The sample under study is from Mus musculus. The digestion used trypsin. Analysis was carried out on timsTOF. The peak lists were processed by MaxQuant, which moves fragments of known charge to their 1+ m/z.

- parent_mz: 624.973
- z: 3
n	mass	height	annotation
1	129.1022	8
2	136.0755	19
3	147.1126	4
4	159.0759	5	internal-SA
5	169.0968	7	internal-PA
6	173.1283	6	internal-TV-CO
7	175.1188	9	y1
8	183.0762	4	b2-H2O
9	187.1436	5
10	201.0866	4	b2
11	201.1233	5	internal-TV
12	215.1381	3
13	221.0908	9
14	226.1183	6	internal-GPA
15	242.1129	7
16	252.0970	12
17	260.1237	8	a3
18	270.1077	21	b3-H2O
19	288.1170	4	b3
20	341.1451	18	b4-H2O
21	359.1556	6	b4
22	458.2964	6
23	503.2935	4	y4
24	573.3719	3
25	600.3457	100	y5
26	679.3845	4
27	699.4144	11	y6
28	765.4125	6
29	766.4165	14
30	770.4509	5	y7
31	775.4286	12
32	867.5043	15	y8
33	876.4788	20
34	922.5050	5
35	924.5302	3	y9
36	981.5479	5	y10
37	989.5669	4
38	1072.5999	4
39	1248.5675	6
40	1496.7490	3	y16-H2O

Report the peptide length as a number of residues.
20 residues.

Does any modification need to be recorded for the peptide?
Yes. Reportable: acetylation on the N-terminus.

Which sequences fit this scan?
(ac)-ASSAQSSGSSGGPAVPTVQR
Assignment confidence: 0.99

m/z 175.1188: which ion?
At m/z 175.1188 the ion is y1, which denotes the last residue (R), charge 1+.

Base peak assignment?
m/z 600.3457 is assigned as y5, that is, the last 5 residues (PTVQR), charge 1+.

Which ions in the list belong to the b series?
b2, b3 and b4.

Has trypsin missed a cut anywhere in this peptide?
It has none.